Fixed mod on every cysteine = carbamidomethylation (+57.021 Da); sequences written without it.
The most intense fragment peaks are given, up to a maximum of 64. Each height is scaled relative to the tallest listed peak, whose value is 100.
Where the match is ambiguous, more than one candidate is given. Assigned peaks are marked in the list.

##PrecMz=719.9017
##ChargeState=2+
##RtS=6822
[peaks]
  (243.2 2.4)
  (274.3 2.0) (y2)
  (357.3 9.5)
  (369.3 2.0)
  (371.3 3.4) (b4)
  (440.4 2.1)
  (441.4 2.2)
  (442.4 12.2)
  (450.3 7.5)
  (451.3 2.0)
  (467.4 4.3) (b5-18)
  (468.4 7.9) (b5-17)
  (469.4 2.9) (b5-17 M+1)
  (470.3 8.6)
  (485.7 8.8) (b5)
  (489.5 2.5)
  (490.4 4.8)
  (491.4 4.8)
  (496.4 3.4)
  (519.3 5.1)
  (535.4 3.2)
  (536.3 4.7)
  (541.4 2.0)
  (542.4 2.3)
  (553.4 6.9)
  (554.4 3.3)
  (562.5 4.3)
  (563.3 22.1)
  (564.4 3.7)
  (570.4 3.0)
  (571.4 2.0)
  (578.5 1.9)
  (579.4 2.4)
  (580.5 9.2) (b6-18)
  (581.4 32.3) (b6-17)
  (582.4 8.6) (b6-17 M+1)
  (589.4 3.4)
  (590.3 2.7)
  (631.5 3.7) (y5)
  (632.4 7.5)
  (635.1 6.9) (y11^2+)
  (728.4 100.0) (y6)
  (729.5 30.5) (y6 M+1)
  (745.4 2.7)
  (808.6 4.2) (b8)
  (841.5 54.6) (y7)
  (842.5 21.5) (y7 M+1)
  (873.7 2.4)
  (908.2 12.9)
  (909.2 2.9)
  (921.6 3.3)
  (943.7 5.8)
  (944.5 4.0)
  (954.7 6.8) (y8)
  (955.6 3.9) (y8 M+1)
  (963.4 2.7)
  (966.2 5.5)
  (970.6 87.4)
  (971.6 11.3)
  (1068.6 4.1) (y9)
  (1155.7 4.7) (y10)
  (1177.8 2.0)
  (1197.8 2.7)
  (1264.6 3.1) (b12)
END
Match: GLISNILPNNEVR
Confidence: moderate, 70%
Could also be: GLISNIIPNNEVR, very low, 25%

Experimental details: Sample conditions: organism: Bdellovibrio bacteriovorus; material: cells; extract: sucrose gradient top fraction (soluble cytosolic proteins); method: LTQ Orbitrap Velos, CID, 120 min stepped gradient. Peptides were generated by digestion with trypsin. Peptide fragmentation: CID. Fragments were measured at unit resolution, so match them within 0.5 m/z.